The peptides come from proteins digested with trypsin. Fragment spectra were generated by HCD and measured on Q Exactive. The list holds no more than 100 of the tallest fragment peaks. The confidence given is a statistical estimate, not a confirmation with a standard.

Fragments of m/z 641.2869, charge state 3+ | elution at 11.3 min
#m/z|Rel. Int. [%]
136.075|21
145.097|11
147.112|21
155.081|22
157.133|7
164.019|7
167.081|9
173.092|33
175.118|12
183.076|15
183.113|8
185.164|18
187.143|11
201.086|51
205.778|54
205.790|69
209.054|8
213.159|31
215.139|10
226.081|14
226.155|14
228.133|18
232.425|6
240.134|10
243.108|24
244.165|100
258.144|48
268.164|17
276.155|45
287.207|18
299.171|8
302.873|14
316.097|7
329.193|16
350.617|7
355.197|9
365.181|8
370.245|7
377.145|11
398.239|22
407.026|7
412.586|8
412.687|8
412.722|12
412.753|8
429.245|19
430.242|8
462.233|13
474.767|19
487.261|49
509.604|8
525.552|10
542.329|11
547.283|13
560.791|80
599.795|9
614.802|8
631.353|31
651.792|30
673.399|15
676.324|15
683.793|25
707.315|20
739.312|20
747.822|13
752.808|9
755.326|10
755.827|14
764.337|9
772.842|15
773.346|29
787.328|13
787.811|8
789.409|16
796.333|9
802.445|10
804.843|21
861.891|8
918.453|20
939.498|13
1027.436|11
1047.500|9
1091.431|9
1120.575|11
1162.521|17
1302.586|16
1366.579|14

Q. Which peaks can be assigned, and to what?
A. 147.112 [y(1)]; 276.155 [y(2)]; 547.283 [y(4)]; 676.324 [y(5)]; 789.409 [y(6)]; 918.453 [y(7)]; 1047.500 [y(8)]; 1162.521 [y(9)]; 1366.579 [y(11)]; 683.793 [y(11)^2+]; 747.822 [y(12)^2+]; 804.843 [y(13)^2+]; 201.086 [b(2)]; 258.144 [y(2)-18]; 1302.586 [y(11)-64]; 651.792 [y(11)-64^2+]; 739.312 [y(12)-17^2+]; 772.842 [y(13)-64^2+]; 796.333 [y(13)-17^2+]; 183.076 [b(2)-18]; 173.092 [a(2)]; 299.171 [AIN internal]

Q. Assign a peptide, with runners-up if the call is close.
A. EAINQGM[Oxidation]DEELERDEK
Chance of being right: 99%

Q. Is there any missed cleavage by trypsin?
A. Total missed: 1 (after R13).

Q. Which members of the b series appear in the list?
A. b2.

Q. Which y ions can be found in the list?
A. y1, y2, y4, y5, y6, y7, y8, y9, y11, y12 and y13.